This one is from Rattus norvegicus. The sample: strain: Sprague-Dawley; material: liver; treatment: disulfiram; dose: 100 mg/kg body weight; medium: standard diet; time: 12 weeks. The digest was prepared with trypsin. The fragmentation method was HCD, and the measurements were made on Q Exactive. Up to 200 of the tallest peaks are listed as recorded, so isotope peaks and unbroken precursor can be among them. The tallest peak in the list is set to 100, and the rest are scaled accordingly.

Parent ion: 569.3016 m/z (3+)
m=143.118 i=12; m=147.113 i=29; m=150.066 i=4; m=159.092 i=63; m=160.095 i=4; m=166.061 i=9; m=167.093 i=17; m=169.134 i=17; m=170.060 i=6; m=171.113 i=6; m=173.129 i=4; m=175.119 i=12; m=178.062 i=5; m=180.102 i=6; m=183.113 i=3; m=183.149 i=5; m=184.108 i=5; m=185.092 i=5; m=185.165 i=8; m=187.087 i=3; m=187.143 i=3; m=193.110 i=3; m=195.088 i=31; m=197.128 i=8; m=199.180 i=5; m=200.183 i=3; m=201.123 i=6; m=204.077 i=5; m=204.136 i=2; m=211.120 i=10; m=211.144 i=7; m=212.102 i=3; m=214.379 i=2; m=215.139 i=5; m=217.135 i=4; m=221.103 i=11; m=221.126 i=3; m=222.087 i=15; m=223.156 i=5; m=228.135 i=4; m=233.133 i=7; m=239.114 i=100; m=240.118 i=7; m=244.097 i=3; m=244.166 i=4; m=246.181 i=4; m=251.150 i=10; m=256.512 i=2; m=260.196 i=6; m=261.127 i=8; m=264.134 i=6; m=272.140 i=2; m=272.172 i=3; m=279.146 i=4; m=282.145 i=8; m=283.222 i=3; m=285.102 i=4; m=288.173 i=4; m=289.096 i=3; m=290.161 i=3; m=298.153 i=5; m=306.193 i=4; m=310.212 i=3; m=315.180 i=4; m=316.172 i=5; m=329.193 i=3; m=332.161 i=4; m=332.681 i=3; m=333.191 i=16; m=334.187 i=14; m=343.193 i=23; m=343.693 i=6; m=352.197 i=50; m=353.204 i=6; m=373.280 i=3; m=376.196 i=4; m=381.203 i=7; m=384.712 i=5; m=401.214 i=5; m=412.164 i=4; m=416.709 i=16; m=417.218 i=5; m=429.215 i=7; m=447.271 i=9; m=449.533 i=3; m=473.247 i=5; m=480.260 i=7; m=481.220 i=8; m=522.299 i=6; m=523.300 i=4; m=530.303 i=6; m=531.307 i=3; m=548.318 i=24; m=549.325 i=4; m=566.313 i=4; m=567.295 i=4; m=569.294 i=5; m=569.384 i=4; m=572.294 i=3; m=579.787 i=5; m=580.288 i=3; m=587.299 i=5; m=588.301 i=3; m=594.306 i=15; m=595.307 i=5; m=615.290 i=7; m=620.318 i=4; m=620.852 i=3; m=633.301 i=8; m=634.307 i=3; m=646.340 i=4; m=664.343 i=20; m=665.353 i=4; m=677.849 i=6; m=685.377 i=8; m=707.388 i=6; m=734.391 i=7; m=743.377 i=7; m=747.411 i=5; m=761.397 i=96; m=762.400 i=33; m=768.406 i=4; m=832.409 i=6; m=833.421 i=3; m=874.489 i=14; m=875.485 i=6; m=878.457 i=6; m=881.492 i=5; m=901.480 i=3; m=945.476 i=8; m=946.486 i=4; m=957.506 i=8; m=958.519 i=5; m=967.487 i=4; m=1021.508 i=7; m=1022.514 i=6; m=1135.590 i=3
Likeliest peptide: THLPVHM[Oxidation]LPPSFWK - very strong
Modified residues: oxidation on M7; Chemical formula: C82H120N20O18S; Calculated monoisotopic mass: 1704.8810 Da; Share of listed intensity explained: 67%; Bond coverage: 11 of 13; Order taken from the database: T1-H2, P4-V5
Peak annotations: b2+ = 239.114; y6+ = 761.397; immonium W = 159.092; b3+ = 352.197; y6+ M+1 = 762.400; y1+ = 147.113; b5+ = 548.318; b6++ = 343.193; y5+ = 664.343; internal-PV-CO = 169.134; y2+ = 333.191; b7++ = 416.709; internal-PVHM[Oxidation]L = 594.306; b3-H2O+ = 334.187; y7+ = 874.489; b2-H2O+ = 221.103; a2+ = 211.120; internal-HL = 251.150; internal-HLPV = 447.271; b6+ = 685.377; internal-PVHM[Oxidation] = 481.220; internal-M[Oxidation]L = 261.127; internal-PV = 197.128; internal-PPS = 282.145; y12++ = 734.391; y8+ = 1021.508; b2+ M+1 = 240.118; internal-M[Oxidation]L-CO = 233.133; internal-PPSF = 429.215; internal-LP = 211.144; y3+ = 480.260; internal-PPSFW = 615.290; y6-H2O+ = 743.377; y6++ = 381.203; b3+ M+1 = 353.204; b6++ M+1 = 343.693; b7+ = 832.409; y11++ = 677.849; y8+ M+1 = 1022.514; internal-PPS-H2O = 264.134; b5-H2O+ = 530.303; internal-HL-CO = 223.156; y9++ = 579.787; internal-LP-CO = 183.149; b8++ = 473.247; internal-PS = 185.092; b8-CH4SO+ = 881.492; internal-PVHM[Oxidation]L M+1 = 595.307; y4+ = 567.295; b5+ M+1 = 549.325; internal-PSF = 332.161; y5+ M+1 = 665.353; y10-H2O++ = 620.318; y2-H2O+ = 315.180; internal-HM[Oxidation] = 285.102; immonium W M+1 = 160.095; y5-H2O+ = 646.340; internal-LPV = 310.212; y5++ = 332.681; b5-H2O+ M+1 = 531.307; y9++ M+1 = 580.288